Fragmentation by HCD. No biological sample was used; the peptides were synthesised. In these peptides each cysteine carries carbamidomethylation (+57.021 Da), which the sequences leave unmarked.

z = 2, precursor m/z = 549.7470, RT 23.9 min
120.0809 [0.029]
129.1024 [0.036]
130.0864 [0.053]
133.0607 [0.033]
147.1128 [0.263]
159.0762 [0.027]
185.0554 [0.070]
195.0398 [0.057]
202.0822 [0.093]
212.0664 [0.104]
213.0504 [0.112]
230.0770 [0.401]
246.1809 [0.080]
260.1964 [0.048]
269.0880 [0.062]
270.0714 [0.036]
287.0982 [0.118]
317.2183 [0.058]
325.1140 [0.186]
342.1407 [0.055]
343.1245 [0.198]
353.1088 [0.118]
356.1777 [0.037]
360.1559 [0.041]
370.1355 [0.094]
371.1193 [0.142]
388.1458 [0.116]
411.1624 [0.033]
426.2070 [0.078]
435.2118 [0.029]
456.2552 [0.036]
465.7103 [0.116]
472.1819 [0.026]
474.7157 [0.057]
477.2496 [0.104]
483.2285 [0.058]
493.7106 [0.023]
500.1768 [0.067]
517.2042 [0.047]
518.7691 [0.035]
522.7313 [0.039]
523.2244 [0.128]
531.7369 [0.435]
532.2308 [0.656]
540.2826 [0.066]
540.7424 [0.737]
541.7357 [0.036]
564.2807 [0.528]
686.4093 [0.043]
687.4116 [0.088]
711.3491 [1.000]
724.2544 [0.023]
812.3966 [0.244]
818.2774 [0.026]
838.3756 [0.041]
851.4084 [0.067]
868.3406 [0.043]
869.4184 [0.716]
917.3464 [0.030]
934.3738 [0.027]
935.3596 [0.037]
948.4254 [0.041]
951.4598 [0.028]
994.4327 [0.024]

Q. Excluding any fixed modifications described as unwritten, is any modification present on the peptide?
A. Nope.

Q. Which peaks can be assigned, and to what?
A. 147.1128 y1 | 246.1809 y2 | 317.2183 y3 | 477.2496 y4 | 564.2807 y5 | 711.3491 y6 | 356.1777 y6(2+) | 812.3966 y7 | 869.4184 y8 | 435.2118 y8(2+) | 230.0770 b2 | 287.0982 b3 | 388.1458 b4 | 129.1024 y1-H2O | 130.0864 y1-NH3 | 851.4084 y8-H2O | 426.2070 y8-H2O(2+) | 483.2285 y9-H2O(2+) | 212.0664 b2-H2O | 213.0504 b2-NH3 | 269.0880 b3-H2O | 270.0714 b3-NH3 | 370.1355 b4-H2O | 371.1193 b4-NH3 | 517.2042 b5-H2O | 934.3738 b9-H2O | 935.3596 b9-NH3 | 202.0822 a2 | 540.7424 p-H2O(2+) | 159.0762 int GT | 120.0809 imm. F

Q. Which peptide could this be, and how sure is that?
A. DNGTFSCAVK
Estimated confidence: very high, 99%
Other possibilities: none

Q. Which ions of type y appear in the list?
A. y1, y2, y3, y4, y5, y6, y7 and y8.